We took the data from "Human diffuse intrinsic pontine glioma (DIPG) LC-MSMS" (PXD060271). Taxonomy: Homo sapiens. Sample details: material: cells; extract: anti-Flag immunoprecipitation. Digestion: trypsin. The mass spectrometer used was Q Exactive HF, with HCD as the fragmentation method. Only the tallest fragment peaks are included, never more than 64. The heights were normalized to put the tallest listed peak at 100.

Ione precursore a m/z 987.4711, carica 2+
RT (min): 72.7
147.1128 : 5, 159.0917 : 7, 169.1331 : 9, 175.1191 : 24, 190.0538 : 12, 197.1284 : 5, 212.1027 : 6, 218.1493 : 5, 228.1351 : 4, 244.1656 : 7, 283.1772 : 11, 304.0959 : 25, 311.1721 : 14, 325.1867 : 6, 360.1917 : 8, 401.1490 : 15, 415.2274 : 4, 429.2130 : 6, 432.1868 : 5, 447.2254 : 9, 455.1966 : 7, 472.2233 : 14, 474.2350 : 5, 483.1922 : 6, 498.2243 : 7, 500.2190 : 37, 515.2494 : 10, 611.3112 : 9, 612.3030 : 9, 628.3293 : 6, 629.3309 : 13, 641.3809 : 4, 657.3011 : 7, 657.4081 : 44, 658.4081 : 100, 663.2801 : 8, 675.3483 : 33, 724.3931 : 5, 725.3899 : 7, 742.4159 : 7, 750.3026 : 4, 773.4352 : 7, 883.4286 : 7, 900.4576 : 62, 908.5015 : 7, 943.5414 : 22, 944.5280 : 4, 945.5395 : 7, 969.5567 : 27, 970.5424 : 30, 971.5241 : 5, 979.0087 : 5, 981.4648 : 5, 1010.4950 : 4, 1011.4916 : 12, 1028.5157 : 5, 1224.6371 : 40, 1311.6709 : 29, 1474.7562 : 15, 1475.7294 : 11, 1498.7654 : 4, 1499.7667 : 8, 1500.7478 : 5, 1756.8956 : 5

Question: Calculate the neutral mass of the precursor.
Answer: 1972.928 Da, i.e. (m/z − 1.00728) × 2.

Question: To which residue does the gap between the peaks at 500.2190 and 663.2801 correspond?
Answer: The observed gap, 163.0611, agrees with the residue mass of tyrosine (Y), 163.0633.

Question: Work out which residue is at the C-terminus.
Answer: That is lysine (K).

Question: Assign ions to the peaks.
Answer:
- y9, 900.4576
- y12, 1224.6371
- b4, 500.2190
- y6, 675.3483
- y13, 1311.6709
- b2, 304.0959
- b3, 401.1490
- a4, 472.2233
- internal-NPV, 311.1721
- b1, 190.0538
- y10-17, 1011.4916
- internal-PVYS, 447.2254
- internal-PVY, 360.1917
- b5, 663.2801
- y2, 244.1656
- y9-17, 883.4286
- b4-17, 483.1922
- internal-PVQ, 325.1867
- internal-NPVY, 474.2350
- internal-PYGN, 432.1868
- y1, 147.1128
- y10, 1028.5157
- y4, 415.2274
- b9-64, 1010.4950

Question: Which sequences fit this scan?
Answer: (ac)-M(ox)NPVYSPVQPGAPYGNPK
ID confidence: near certain

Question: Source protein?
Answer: Protein FAM168A (FAM168A, Q92567), residues 1 to 18.

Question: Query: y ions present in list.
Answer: y1, y2, y4, y6, y9, y10, y12 and y13.

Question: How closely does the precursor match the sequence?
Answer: The calculated m/z comes out at 987.4749, for an error of -3.9 ppm.